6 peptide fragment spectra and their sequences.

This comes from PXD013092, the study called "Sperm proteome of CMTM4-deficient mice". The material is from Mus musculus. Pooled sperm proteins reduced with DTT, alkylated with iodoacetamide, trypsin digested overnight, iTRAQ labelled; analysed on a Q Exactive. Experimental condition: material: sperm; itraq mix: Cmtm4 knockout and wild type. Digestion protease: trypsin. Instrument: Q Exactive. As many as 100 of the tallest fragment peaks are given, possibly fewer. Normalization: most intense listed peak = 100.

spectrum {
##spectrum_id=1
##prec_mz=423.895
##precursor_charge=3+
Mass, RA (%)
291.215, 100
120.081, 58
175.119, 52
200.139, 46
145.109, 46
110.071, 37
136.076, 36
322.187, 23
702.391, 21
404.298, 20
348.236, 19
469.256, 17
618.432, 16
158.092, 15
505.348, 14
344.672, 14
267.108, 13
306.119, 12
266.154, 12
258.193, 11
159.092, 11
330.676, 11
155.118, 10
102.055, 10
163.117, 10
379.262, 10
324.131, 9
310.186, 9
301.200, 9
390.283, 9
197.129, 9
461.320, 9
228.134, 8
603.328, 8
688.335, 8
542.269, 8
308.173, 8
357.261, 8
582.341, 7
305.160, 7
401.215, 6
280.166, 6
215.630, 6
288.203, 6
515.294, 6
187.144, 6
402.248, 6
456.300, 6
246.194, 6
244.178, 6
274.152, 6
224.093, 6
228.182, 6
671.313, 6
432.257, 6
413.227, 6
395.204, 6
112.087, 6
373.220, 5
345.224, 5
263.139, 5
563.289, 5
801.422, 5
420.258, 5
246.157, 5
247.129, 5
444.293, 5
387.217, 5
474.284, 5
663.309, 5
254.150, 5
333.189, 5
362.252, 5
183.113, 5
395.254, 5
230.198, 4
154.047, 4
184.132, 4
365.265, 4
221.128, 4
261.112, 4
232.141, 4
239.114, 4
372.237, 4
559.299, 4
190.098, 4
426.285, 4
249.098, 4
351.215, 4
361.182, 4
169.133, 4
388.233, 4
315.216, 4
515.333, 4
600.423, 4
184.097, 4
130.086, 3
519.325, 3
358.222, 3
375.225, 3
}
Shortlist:
1. [iTRAQ4plex]-EREELFFR - confident
Formula: C55[13C]3H88N15[15N]O16
Measured neutral mass: 1268.663 Da
Identified fragments: 102.055 Imm-E, 112.087 Imm-R-NH3, 120.081 Imm-F, 145.109 whole tag, 158.092 y1-NH3, 175.119 y1, 215.630 b2++, 246.157 a1, 274.152 b1, 305.160 y2-NH3, 322.187 y2, 344.672 b4++, 401.215 b5++, 413.227 b2-NH3, 469.256 y3, 542.269 b3-NH3, 559.299 b3, 582.341 y4, 671.313 b4-NH3, 688.335 b4, 801.422 b5

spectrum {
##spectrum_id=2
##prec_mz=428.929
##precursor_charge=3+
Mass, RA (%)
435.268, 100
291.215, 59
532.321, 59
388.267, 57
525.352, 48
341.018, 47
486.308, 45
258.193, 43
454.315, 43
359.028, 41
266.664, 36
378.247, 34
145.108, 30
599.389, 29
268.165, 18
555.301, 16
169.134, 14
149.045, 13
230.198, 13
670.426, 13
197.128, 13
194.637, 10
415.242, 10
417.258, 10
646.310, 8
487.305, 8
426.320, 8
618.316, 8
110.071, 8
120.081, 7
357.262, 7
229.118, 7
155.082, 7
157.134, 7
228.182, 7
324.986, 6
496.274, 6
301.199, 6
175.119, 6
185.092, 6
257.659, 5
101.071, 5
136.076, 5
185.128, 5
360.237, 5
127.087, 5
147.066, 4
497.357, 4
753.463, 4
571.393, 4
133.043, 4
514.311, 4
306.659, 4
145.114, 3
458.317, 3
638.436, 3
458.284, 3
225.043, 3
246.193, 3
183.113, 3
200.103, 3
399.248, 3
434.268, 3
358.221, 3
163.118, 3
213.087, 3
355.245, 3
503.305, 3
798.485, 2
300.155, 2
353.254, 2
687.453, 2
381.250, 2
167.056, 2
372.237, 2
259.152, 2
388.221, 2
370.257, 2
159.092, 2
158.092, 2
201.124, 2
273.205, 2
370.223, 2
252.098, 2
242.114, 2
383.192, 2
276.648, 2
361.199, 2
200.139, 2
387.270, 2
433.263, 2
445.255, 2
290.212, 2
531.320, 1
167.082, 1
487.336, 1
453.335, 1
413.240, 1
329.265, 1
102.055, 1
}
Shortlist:
1. [iTRAQ4plex]-LPVALDPGSK[iTRAQ4plex] - confident
Formula: C53[13C]6H101N13[15N]2O16
Measured neutral mass: 1283.765 Da
Identified fragments: 127.087 internal PG-CO, 145.108 whole tag, 155.082 internal PG, 157.134 internal AL-CO, 169.134 internal PV-CO, 185.092 internal DP-CO, 185.128 internal AL, 197.128 internal PV, 201.124 internal LD-CO, 213.087 internal DP, 229.118 internal LD, 230.198 a1, 242.114 internal PGS, 257.659 y4-H2O++, 258.193 b1, 266.664 y4++, 268.165 internal PVA, 273.205 y1-H2O, 291.215 y1, 300.155 internal ALD, 355.245 b2, 360.237 y2-H2O, 378.247 y2, 381.250 internal PVAL, 383.192 internal LDPG, 417.258 y3-H2O, 426.320 a3, 435.268 y3, 454.315 b3, 496.274 internal PVALD, 497.357 a4, 514.311 y4-H2O, 525.352 b4, 532.321 y4, 638.436 b5, 753.463 b6

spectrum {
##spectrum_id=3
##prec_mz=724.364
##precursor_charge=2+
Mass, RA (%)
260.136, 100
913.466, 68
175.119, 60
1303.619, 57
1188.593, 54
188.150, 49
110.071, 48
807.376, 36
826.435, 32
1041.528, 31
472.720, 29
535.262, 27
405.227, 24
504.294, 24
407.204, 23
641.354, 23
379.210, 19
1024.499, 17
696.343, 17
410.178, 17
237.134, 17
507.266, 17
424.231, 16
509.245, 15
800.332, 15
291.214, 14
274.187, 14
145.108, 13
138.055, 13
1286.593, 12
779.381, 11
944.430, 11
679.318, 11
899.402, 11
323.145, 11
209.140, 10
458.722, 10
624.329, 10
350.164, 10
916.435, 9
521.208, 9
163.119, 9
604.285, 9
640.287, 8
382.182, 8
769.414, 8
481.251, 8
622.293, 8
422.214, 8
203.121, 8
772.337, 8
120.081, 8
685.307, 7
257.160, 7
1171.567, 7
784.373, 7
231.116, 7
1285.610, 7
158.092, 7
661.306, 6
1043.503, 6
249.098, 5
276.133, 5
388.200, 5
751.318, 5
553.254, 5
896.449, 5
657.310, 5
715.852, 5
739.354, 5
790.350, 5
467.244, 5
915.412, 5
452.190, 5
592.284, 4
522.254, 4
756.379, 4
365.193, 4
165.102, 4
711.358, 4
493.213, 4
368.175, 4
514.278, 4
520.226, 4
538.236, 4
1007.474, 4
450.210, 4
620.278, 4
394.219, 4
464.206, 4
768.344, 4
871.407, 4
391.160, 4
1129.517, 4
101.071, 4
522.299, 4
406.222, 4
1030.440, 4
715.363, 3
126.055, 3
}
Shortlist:
1. [iTRAQ4plex]-DFQSGQHVMVR - confident
Formula: C59[13C]3H98N19[15N]O18S
Measured neutral mass: 1446.713 Da
Identified fragments: 101.071 Imm-Q, 110.071 Imm-H, 120.081 Imm-F, 145.108 whole tag, 158.092 y1-NH3, 175.119 y1, 203.121 internal VM-CO, 209.140 internal HV-CO, 231.116 internal VM, 237.134 internal HV, 257.160 y2-NH3, 260.136 b1, 274.187 y2, 276.133 internal FQ, 323.145 internal GQH, 365.193 internal QHV, 368.175 internal HVM, 379.210 a2, 388.200 y3-NH3, 405.227 y3, 407.204 b2, 410.178 internal SGQH, 422.214 internal GQHV, 464.206 b7-NH3++, 467.244 internal HVMV, 472.720 b7++, 504.294 y4, 507.266 a3, 522.254 b8++, 535.262 b3, 604.285 b4-H2O, 622.293 b4, 624.329 y5-NH3, 641.354 y5, 661.306 b5-H2O, 679.318 b5, 715.363 prec-H2O++, 715.852 prec-NH3++, 769.414 y6, 779.381 a6, 790.350 b6-NH3, 807.376 b6, 826.435 y7, 913.466 y8, 916.435 a7, 944.430 b7, 1024.499 y9-NH3, 1041.528 y9, 1043.503 b8, 1171.567 y10-NH3, 1188.593 y10

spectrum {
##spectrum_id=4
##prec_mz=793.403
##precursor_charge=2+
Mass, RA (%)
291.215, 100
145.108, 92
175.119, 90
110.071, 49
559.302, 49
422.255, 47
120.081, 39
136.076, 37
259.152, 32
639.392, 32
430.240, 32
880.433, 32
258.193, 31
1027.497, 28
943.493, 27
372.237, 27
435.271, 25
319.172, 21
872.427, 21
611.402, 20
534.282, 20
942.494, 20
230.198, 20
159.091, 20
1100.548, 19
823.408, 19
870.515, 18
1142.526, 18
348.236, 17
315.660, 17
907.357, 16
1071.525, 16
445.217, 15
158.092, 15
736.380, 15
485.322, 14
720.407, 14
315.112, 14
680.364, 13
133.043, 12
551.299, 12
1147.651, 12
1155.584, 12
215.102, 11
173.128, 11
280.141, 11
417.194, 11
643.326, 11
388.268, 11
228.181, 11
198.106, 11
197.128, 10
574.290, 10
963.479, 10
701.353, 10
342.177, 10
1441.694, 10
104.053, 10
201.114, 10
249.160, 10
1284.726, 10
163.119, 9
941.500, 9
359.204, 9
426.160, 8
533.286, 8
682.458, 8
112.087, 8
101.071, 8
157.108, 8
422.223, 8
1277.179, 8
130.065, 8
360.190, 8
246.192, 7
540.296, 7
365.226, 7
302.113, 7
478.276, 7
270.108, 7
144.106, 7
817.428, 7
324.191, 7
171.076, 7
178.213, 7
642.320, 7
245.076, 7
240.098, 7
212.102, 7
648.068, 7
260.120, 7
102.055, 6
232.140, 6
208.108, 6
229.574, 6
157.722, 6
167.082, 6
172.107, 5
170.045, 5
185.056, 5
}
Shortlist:
1. [iTRAQ4plex]-IWDFGSGQEMK[iTRAQ4plex] - confident
Formula: C66[13C]6H108N16[15N]2O20S
Measured neutral mass: 1584.791 Da
Identified fragments: 101.071 Imm-Q, 102.055 Imm-E, 104.053 Imm-M, 120.081 Imm-F, 145.108 whole tag, 159.091 Imm-W, 230.198 a1, 258.193 b1, 291.215 y1, 422.255 y2, 533.286 y3-H2O, 551.299 y3, 559.302 b3, 736.380 y5, 823.408 y6, 880.433 y7, 1027.497 y8, 1142.526 y9

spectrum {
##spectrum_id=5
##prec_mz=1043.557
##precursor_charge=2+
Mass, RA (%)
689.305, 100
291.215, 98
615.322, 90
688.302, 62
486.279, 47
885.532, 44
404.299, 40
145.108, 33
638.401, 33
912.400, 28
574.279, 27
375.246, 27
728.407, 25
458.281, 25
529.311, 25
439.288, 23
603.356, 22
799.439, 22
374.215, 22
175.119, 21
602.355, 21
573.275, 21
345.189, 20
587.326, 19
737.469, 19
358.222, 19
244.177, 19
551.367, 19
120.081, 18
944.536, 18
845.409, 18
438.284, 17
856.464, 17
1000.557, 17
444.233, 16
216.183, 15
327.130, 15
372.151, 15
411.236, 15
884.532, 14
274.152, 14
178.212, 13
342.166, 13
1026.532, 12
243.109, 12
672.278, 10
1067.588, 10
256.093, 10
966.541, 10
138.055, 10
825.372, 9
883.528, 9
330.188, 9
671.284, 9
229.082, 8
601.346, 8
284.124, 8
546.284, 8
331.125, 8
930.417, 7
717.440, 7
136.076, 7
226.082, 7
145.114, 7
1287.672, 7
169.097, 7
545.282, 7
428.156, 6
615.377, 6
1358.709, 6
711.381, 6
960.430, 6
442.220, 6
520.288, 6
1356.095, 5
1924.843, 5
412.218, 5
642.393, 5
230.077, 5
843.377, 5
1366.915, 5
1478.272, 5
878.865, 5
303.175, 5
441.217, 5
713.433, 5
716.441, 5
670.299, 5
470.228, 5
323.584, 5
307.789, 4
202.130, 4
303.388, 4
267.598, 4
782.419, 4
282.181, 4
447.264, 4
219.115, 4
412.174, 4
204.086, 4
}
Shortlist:
1. [iTRAQ4plex]-VNQELAGYTGGDVSFIK[iTRAQ4plex] - confident
Formula: C88[13C]6H148N22[15N]2O29
Measured neutral mass: 2085.099 Da
Identified fragments: 120.081 Imm-F, 136.076 Imm-Y, 145.108 whole tag, 216.183 a1, 230.077 internal GGD, 244.177 b1, 291.215 y1, 331.125 internal TGGD, 358.222 b2, 372.151 internal NQE, 404.299 y2, 447.264 internal VSFI, 458.281 a3, 486.279 b3, 551.367 y3, 587.326 a4, 615.322 b4, 638.401 y4, 711.381 b5-NH3, 728.407 b5, 737.469 y5, 782.419 b6-NH3, 799.439 b6, 856.464 b7, 966.541 y8, 1067.588 y9, 1287.672 y11, 1358.709 y12

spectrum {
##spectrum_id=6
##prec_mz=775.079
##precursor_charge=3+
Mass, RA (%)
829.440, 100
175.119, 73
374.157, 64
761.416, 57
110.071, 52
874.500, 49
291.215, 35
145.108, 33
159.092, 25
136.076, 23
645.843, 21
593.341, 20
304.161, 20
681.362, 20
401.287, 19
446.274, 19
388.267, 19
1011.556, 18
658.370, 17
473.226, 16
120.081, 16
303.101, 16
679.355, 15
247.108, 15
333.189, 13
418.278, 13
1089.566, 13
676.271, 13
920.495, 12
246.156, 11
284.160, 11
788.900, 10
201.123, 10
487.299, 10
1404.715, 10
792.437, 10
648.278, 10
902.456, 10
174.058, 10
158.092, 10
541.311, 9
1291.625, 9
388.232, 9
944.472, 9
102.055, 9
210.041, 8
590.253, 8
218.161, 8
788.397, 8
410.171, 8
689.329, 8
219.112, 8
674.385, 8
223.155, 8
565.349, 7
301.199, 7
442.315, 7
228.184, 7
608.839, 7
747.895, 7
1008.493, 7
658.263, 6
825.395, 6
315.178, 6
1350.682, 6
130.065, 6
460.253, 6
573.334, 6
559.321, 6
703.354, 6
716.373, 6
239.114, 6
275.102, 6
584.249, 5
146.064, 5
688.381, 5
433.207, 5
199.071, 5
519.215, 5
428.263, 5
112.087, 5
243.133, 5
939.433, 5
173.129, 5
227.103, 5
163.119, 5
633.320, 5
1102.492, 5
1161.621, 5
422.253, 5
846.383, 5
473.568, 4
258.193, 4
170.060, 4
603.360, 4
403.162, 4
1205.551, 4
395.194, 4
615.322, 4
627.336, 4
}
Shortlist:
1. [iTRAQ4plex]-TSIFWNDVK[iTRAQ4plex]DPVSIEER - confident
Formula: C99[13C]6H163N25[15N]2O32
Measured neutral mass: 2322.215 Da
Identified fragments: 102.055 Imm-E, 112.087 Imm-R-NH3, 120.081 Imm-F, 145.108 whole tag, 158.092 y1-NH3, 159.092 Imm-W, 175.119 y1, 218.161 a1, 246.156 b1, 284.160 internal PVS, 304.161 y2, 315.178 b2-H2O, 333.189 b2, 418.278 a3, 428.263 b3-H2O, 433.207 y3, 446.274 b3, 487.299 internal DVK[iTRAQ4plex], 565.349 a4, 593.341 b4, 608.839 y9++, 633.320 y5, 658.370 y10++, 747.895 b10++, 761.416 b5-H2O, 829.440 y7, 944.472 y8, 1008.493 b7